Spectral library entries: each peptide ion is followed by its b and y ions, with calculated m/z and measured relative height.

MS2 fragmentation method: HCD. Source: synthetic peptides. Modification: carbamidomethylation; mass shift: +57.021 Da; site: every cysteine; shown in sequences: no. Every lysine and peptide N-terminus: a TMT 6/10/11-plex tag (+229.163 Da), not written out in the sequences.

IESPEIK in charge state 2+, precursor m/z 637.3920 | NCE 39
mz=358.231 int=2 y4^2
mz=376.276 int=83 y1
mz=489.360 int=43 y2
mz=559.329 int=100 b3
mz=618.402 int=9 y3
mz=656.382 int=4 b4
mz=715.455 int=90 y4
mz=785.424 int=24 b5
mz=898.508 int=7 b6

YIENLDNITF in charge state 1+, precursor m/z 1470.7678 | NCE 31
mz=393.234 int=47 b1
mz=506.318 int=33 b2
mz=635.360 int=49 b3
mz=749.403 int=61 b4
mz=862.487 int=31 b5
mz=977.514 int=100 b6
mz=1091.557 int=94 b7
mz=1204.641 int=37 b8
mz=1305.689 int=12 b9

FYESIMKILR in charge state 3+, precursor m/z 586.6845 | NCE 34
mz=175.119 int=100 y1
mz=288.203 int=7 y2
mz=377.239 int=27 b1
mz=540.302 int=13 b2
mz=545.354 int=47 y7^2
mz=609.876 int=13 y8^2
mz=669.345 int=40 b3
mz=679.383 int=100 b7^2
mz=691.407 int=47 y9^2
mz=735.925 int=73 b8^2
mz=756.377 int=40 b4
mz=792.467 int=67 b9^2
mz=869.461 int=20 b5
mz=889.585 int=7 y5
mz=1000.501 int=7 b6